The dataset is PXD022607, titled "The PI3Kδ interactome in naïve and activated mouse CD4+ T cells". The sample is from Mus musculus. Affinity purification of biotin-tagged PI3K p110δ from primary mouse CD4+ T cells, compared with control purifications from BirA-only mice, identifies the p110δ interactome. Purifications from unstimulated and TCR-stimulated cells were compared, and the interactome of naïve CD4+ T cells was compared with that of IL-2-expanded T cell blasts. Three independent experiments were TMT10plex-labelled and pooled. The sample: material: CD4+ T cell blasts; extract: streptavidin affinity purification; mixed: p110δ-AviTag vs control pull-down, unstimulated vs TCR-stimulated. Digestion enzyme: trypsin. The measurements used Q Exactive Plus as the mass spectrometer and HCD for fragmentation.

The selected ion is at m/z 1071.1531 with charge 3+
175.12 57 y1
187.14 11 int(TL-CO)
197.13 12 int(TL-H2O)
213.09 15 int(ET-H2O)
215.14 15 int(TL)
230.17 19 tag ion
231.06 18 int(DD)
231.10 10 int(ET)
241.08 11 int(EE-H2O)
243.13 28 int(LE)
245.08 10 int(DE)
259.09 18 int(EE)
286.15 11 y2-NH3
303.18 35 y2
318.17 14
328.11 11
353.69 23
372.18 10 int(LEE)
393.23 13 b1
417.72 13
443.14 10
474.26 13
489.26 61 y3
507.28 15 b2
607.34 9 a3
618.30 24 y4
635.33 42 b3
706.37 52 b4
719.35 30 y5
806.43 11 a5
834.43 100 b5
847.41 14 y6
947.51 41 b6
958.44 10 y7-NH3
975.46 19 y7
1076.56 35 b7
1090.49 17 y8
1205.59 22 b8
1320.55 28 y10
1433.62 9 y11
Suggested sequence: (tmt)-YNQAQLEELDDETLDDDQQTEWQR (secure)
Modified residues: a TMT 6/10/11-plex tag on the N-terminus; Monoisotopic mass: 3210.4428 Da; Precursor mass error: -1.7 ppm; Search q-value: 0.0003; Organism: Mus musculus; Precursor neutral mass: 3210.437 Da; Order not fixed by the main ion series: L9-T13